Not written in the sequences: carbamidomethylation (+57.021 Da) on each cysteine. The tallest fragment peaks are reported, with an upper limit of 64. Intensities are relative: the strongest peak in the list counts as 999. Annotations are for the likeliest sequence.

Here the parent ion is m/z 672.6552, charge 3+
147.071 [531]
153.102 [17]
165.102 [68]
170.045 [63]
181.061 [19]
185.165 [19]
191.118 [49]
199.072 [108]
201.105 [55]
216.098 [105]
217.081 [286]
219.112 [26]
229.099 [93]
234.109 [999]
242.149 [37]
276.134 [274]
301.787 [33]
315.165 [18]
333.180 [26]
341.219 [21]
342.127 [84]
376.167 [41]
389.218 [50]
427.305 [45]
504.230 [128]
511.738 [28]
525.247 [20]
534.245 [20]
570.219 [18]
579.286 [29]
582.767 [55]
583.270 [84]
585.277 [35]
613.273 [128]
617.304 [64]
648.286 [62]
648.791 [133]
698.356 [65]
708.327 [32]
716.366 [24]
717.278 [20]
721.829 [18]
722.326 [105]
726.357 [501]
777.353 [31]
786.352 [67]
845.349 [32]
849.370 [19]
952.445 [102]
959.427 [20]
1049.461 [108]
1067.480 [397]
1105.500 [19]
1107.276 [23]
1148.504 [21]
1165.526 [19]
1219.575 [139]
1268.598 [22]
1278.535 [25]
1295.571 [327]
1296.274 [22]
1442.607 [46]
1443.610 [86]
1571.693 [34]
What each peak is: 191.118 a2, 201.105 b2-H2O, 216.098 y2-H2O, 217.081 y2-NH3, 219.112 b2, 229.099 internal PM, 234.109 y2, 242.149 internal QL, 276.134 internal FQ, 315.165 y3-H2O, 333.180 y3, 341.219 internal QLV, 342.127 internal PED, 376.167 internal PMF, 389.218 internal FQL, 504.230 internal PMFQ, 525.247 b9-H2O^2, 534.245 b9^2, 570.219 internal PEDPM, 582.767 b10^2, 585.277 a5, 613.273 b5, 648.286 b11^2, 721.829 b12^2, 726.357 b6, 952.445 b8, 1049.461 b9-H2O, 1067.480 b9, 1278.535 b11-NH3, 1295.571 b11
Possible peptides: {"FAQEHLPEDPMFQLVSQ": "99%"}
Modifications: none; Formula: C91H134N22O28S; Bond coverage: 10 of 16; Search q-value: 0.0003; Source protein: Citrate synthase (SMACR_02401, A0A8S8ZFM5); Location: 368-384; Neutral mass: 2014.944 Da; Residues the ladder does not order: F1-A2, Q3-H5, P7-E8, Q13-L14, S16-Q17

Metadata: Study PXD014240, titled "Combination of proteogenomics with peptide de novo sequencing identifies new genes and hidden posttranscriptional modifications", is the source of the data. Species sampled: Sordaria macrospora. Conditions of this sample: strain: R19027 (wild type); genotype: wild type; genome: PRJNA391581; material: mycelium; time: 7 days; medium: BMM liquid medium; method: trypsin digestion, pH 8. The enzyme used for digestion was trypsin.